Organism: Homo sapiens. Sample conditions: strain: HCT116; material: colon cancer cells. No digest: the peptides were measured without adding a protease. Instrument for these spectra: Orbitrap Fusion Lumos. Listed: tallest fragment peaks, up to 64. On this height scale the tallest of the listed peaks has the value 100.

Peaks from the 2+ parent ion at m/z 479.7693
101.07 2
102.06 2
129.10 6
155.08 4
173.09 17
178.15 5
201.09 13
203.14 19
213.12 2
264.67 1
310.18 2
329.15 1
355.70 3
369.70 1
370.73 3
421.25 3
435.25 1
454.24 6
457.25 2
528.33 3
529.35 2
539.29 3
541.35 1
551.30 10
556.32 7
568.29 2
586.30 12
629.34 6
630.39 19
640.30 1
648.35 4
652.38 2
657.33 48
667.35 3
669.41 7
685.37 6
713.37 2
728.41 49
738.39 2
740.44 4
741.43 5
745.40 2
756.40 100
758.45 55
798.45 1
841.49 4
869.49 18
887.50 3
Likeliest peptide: AEQTRAVLA
Certainty: 0.99
Close rivals: none close
Precursor mass error: -0.3 ppm
Species: Homo sapiens
Precursor neutral mass: 957.524 Da
Fragment assignments: 203.14 y2 | 529.35 y5 | 630.39 y6 | 758.45 y7 | 887.50 y8 | 201.09 b2 | 329.15 b3 | 586.30 b5 | 657.33 b6 | 756.40 b7 | 869.49 b8 | 435.25 b8^2+ | 740.44 y7-18 | 741.43 y7-17 | 370.73 y7-18^2+ | 568.29 b5-18 | 640.30 b6-17 | 738.39 b7-18 | 369.70 b7-18^2+ | 173.09 a2 | 629.34 a6 | 728.41 a7 | 841.49 a8 | 457.25 internal QTRA | 101.07 imm. Q | 102.06 imm. E